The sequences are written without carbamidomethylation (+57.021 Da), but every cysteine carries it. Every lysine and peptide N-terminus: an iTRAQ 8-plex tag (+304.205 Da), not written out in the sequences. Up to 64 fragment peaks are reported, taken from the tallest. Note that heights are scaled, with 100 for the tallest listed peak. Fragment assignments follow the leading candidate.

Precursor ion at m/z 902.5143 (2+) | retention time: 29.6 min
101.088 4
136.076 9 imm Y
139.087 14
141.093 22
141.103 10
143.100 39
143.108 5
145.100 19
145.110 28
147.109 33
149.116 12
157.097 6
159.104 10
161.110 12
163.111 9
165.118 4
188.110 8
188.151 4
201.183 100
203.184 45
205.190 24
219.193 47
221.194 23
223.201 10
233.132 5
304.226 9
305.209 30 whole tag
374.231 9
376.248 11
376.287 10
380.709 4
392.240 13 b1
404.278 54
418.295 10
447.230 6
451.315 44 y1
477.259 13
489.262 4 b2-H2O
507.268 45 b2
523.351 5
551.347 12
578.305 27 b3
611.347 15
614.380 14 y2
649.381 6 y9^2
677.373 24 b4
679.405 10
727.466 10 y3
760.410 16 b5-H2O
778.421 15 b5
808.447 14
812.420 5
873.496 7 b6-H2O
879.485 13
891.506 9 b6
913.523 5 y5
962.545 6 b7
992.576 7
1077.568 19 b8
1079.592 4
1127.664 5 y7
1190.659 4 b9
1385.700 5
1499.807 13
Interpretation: SDAVTIADIYK, very high
Mods: only the fixed ones
Chemical formula: C67[13C]14H134N18[15N]2O25
Calculated mass: 1803.0239 Da
Precursor mass error: -5.5 ppm
Intensity explained: 30%
Bonds covered: 10 of 10
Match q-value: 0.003
Protein: DUF3782 domain-containing protein (MAE_39930, B0JQU6)
Location: 14-24
Organism: Microcystis aeruginosa
Measured neutral mass: 1803.014 Da

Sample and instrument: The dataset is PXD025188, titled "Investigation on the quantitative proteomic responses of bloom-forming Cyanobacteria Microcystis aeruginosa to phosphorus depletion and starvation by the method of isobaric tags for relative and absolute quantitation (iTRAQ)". Organism: Microcystis aeruginosa. Recorded for this sample: strain: FACHB-905; material: cells; medium: BG-11 with varied phosphorus; time: 7 days; mixed conditions: phosphorus 5.4 mg/L (2 replicates), 0.054 mg/L (3 replicates), 0 mg/L (3 replicates); fraction: SCX fraction 6. The protein sample was treated with trypsin for digestion. Precursors were fragmented using HCD; instrument: Q Exactive HF.